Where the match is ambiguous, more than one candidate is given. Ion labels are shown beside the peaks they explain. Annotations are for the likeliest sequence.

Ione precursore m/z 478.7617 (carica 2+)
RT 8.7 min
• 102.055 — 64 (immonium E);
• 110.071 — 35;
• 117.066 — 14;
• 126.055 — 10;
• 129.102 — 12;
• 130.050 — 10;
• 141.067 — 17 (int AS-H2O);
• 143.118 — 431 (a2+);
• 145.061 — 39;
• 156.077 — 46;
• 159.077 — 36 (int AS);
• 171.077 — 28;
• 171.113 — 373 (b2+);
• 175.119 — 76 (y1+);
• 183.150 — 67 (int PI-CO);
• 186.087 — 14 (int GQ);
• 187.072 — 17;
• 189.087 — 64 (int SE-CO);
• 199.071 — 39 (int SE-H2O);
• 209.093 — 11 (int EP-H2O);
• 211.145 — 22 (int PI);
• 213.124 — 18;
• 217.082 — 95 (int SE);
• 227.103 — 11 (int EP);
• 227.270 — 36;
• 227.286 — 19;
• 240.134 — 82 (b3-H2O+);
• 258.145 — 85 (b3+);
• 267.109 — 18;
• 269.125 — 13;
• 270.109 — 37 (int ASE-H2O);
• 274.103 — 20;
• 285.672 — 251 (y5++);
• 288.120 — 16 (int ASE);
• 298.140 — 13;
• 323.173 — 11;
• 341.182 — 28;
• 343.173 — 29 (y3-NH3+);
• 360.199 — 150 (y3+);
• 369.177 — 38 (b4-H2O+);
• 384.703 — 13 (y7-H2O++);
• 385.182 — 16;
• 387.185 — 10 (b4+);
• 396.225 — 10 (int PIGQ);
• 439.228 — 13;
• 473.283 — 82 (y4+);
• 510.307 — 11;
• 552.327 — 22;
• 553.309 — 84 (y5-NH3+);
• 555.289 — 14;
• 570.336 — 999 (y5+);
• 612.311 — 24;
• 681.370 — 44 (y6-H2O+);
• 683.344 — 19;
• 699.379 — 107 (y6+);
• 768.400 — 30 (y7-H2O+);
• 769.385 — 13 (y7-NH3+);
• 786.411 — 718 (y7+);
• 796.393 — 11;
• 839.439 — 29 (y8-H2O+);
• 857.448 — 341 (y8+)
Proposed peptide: VASEPIGQR
Probability: 99%
Other contenders: none in contention
Molecular formula: C40H69N13O14; Calculated mass: 955.5087 Da; Intensity explained: 90%; Backbone bonds with an ion: 7 of 8; Neutral mass: 955.509 Da; Stretches of unproven order: G7-Q8

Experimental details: Proteins were cut into peptides with trypsin. MS2 fragmentation method: HCD.